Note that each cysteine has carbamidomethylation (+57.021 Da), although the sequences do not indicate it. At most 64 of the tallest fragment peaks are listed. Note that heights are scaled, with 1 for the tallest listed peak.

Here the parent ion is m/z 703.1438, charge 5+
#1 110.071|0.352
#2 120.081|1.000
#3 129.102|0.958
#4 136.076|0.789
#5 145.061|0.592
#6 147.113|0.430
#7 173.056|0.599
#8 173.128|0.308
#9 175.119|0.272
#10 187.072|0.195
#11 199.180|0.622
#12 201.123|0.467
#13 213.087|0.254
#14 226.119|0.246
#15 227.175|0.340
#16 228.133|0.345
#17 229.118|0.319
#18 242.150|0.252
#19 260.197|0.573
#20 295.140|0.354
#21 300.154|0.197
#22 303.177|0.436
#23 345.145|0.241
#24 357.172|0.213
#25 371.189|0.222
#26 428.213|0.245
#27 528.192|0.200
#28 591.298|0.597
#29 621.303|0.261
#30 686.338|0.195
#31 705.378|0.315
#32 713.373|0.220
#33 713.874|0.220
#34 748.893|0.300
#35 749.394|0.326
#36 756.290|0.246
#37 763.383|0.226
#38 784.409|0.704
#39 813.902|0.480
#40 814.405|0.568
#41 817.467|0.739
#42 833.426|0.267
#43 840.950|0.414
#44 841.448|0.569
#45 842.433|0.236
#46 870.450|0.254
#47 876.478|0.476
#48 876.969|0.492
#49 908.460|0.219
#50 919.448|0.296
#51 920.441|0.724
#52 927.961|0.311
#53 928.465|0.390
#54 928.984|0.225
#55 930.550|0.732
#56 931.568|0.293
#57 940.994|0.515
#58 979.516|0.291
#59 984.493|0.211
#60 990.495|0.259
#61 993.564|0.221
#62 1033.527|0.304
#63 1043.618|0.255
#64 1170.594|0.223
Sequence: DGSGDSHPDFPEDADIDLKDVDKILLISEDLK (0.60)
Neutral mass: 3510.683 Da
Interpreted peaks:
#1 110.071|0.352 = H immonium
#2 120.081|1.000 = F immonium
#3 129.102|0.958 = y1-H2O+
#4 136.076|0.789 = unknown
#5 145.061|0.592 = a2+
#6 147.113|0.430 = y1+
#7 173.056|0.599 = b2+
#8 173.128|0.308 = unknown
#9 175.119|0.272 = unknown
#10 187.072|0.195 = unknown
#11 199.180|0.622 = unknown
#12 201.123|0.467 = unknown
#13 213.087|0.254 = unknown
#14 226.119|0.246 = unknown
#15 227.175|0.340 = unknown
#16 228.133|0.345 = unknown
#17 229.118|0.319 = unknown
#18 242.150|0.252 = unknown
#19 260.197|0.573 = y2+
#20 295.140|0.354 = unknown
#21 300.154|0.197 = ADI internal
#22 303.177|0.436 = unknown
#23 345.145|0.241 = unknown
#24 357.172|0.213 = unknown
#25 371.189|0.222 = unknown
#26 428.213|0.245 = unknown
#27 528.192|0.200 = PEDAD internal
#28 591.298|0.597 = y5+
#29 621.303|0.261 = unknown
#30 686.338|0.195 = unknown
#31 705.378|0.315 = unknown
#32 713.373|0.220 = unknown
#33 713.874|0.220 = unknown
#34 748.893|0.300 = unknown
#35 749.394|0.326 = unknown
#36 756.290|0.246 = unknown
#37 763.383|0.226 = unknown
#38 784.409|0.704 = unknown
#39 813.902|0.480 = unknown
#40 814.405|0.568 = unknown
#41 817.467|0.739 = y7+
#42 833.426|0.267 = unknown
#43 840.950|0.414 = unknown
#44 841.448|0.569 = unknown
#45 842.433|0.236 = unknown
#46 870.450|0.254 = unknown
#47 876.478|0.476 = unknown
#48 876.969|0.492 = unknown
#49 908.460|0.219 = unknown
#50 919.448|0.296 = unknown
#51 920.441|0.724 = unknown
#52 927.961|0.311 = unknown
#53 928.465|0.390 = unknown
#54 928.984|0.225 = unknown
#55 930.550|0.732 = y8+
#56 931.568|0.293 = unknown
#57 940.994|0.515 = unknown
#58 979.516|0.291 = unknown
#59 984.493|0.211 = unknown
#60 990.495|0.259 = unknown
#61 993.564|0.221 = unknown
#62 1033.527|0.304 = unknown
#63 1043.618|0.255 = unknown
#64 1170.594|0.223 = unknown
Probably co-isolated: GAVEALAAALAHISGATSVDQR, 3+, precursor 703.37. Ions: y1+ 175.119, b3+ 228.133, y2+ 303.177, b5+ 428.213, y9+ 920.441, y10+ 1033.527

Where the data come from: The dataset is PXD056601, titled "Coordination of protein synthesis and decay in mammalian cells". The analysed material came from Mus musculus. The digest was prepared with trypsin. The instrument was Orbitrap Exploris 480, and the fragmentation method was HCD.